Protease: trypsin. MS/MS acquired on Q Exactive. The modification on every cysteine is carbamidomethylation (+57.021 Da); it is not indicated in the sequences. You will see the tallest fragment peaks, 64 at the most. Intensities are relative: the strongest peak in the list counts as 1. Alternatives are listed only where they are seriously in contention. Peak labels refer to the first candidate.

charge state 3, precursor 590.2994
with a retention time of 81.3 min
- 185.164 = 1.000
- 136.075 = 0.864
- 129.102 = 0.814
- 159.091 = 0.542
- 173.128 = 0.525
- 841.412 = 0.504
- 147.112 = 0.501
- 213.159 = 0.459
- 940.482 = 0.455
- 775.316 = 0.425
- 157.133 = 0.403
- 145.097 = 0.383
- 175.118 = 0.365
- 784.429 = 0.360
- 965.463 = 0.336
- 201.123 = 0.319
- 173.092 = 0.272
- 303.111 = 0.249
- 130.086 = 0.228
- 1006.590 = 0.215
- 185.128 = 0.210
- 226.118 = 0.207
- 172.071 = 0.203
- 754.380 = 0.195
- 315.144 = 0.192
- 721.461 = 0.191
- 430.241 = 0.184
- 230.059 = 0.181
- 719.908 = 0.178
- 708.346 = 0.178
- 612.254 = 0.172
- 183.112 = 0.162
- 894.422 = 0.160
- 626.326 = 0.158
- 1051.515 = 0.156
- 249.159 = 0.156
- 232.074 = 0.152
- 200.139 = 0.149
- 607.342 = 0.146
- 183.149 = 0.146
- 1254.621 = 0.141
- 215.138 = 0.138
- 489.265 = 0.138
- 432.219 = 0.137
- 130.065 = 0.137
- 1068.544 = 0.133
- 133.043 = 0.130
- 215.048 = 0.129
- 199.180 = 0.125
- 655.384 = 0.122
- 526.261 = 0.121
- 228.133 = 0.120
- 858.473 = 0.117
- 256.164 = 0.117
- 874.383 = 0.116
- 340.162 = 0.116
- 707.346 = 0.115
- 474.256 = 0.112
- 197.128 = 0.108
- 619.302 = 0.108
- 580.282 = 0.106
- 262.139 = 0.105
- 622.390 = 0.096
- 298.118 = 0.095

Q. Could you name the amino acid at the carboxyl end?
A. Lysine, written K.

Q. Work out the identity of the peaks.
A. y1+ +K at 147.112; y2+ +D at 262.139; y5+ +GAV at 489.265; y6+ +H at 626.326; y8+ +GA at 754.380; y9+ +S at 841.412; y10+ +V at 940.482; y11+ +Q at 1068.544; y12+ +W at 1254.621; b2+ +VL at 213.159; y1-H2O+ at 129.102; y1-NH3+ at 130.086; y11-NH3+ at 1051.515; y11-NH3++ at 526.261; y12-NH3++ at 619.302; a2+ at 185.164; int(GAV) at 228.133; int(NGM) at 303.111; imm W at 159.091

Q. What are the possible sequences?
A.
  VLNGMWQVSGAHGAVDK	firm